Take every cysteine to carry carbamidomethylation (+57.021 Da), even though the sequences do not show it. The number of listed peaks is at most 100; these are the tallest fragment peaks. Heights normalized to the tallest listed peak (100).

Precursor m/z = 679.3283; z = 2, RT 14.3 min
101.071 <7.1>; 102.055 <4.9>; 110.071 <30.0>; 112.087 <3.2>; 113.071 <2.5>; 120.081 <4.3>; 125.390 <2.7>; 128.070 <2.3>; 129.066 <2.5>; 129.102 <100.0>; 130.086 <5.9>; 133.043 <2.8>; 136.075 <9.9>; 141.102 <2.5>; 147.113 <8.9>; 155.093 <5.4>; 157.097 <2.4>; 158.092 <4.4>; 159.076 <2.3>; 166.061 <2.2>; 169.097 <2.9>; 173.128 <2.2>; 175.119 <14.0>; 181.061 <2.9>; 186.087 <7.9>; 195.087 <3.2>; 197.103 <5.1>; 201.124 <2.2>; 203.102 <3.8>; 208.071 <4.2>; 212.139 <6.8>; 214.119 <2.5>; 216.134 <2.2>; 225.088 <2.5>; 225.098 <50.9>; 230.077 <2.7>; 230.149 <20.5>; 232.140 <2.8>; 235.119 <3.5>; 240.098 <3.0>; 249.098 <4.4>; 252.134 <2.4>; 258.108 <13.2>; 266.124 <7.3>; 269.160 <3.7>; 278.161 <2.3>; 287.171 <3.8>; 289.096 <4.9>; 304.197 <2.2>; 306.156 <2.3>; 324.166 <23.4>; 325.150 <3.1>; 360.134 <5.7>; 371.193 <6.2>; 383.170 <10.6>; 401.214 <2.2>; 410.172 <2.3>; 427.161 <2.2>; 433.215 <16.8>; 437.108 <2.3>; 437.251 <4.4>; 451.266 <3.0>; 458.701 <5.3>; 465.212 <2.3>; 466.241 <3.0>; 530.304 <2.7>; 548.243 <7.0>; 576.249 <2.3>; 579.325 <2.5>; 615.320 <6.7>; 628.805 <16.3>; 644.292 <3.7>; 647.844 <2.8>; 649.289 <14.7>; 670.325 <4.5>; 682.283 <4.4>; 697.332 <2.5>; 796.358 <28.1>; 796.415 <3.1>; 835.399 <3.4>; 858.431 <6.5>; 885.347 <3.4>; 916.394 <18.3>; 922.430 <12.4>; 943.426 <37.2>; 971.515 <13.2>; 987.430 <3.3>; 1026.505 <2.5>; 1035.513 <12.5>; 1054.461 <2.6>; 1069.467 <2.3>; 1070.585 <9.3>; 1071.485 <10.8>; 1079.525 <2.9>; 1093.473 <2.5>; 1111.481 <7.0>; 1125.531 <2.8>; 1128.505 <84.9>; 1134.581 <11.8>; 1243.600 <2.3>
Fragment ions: 101.071 imm(Q); 112.087 imm(R-NH3); 120.081 imm(F); 158.092 y1-NH3; 175.119 y1; 212.139 b2-H2O; 230.149 b2; 232.140 y2; 269.160 b3-H2O; 287.171 b3; 325.150 y6 2+; 433.215 y4; 548.243 y5; 628.805 y11 2+; 649.289 y6; 670.325 p-H2O 2+; 796.358 y7; 943.426 y8; 1054.461 y9-NH3; 1071.485 y9; 1111.481 y10-NH3; 1128.505 y10
Candidate peptides: {"TKGQFFTDSNGR": "almost certain, 99%"}
Modified residues: none; Molecular formula: C58H88N18O20; Error: -0.1 ppm; Explained intensity: 36%; Bonds covered: 10 of 11

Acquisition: organism=Mus musculus. Experimental condition: material: blood plasma. Peptides were generated by digestion with trypsin. Fragmentation | HCD.